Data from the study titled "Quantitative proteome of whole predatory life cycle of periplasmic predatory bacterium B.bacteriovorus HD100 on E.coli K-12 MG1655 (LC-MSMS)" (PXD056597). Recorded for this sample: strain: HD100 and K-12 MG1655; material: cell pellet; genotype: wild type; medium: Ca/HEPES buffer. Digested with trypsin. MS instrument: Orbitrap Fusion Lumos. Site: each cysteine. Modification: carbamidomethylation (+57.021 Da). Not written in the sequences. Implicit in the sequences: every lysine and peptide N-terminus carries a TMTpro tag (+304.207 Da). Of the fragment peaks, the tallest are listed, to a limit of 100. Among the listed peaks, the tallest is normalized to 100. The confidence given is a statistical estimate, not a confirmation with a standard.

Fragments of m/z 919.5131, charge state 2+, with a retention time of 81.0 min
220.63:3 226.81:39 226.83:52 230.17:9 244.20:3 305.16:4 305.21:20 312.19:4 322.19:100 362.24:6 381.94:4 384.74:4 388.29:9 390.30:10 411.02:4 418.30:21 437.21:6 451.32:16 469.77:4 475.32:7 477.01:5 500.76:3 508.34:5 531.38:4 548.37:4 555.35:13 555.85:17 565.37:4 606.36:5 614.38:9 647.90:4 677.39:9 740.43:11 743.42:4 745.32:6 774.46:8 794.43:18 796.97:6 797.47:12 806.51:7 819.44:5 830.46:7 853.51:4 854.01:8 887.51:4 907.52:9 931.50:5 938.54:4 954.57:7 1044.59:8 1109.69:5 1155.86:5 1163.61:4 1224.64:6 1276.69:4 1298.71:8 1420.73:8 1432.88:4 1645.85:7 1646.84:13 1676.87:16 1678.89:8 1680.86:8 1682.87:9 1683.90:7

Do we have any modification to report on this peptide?
No modification to report.

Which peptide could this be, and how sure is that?
  IFNDLTSEYK [99%]

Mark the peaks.
  451.32 y1+ +K
  614.38 y2+ +Y
  743.42 y3+ +E
  830.46 y4+ +S
  931.50 y5+ +T
  1044.59 y6+ +L
  1420.73 y9+ +FND
  418.30 b1+ +I
  565.37 b2+ +F
  794.43 b4+ +ND
  907.52 b5+ +L
  1224.64 b8+ +TSE
  390.30 a1+
  305.21 tag ion

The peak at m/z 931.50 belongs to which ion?
m/z 931.50 corresponds to y5+, i.e. the last 5 residues (TSEYK), charge 1+.

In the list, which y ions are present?
y1, y2, y3, y4, y5, y6 and y9.

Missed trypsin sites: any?
Zero missed sites.

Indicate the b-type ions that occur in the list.
b1, b2, b4, b5 and b8.